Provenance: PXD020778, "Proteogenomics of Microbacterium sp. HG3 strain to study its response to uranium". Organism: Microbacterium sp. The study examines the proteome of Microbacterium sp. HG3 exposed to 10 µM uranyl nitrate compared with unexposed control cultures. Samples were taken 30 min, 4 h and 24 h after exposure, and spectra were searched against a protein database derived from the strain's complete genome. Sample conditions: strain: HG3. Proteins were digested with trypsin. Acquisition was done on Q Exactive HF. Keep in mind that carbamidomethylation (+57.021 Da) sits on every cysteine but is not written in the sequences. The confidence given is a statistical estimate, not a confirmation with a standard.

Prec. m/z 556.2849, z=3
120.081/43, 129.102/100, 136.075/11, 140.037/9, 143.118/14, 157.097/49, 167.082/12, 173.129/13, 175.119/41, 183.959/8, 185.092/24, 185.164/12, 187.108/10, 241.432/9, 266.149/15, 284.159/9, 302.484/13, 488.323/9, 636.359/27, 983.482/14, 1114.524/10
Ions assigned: 129.10 = a2, 157.10 = b2, 167.08 = int(PS-H2O), 175.12 = y1, 185.09 = int(PS), 187.11 = int(SV), 266.15 = int(PSV-H2O), 284.16 = int(PSV), 636.36 = y6, 983.48 = y9, 1114.52 = y10
Shortlist: {"VGIPSVMMTDGPHGLR": 0.90}
Modifications: none | Formula: C71H119N21O21S2 | Calculated monoisotopic mass: 1665.8331 Da | Intensity explained: 69% | Bond coverage: 5 of 15 | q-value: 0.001 | Neutral mass: 1665.833 Da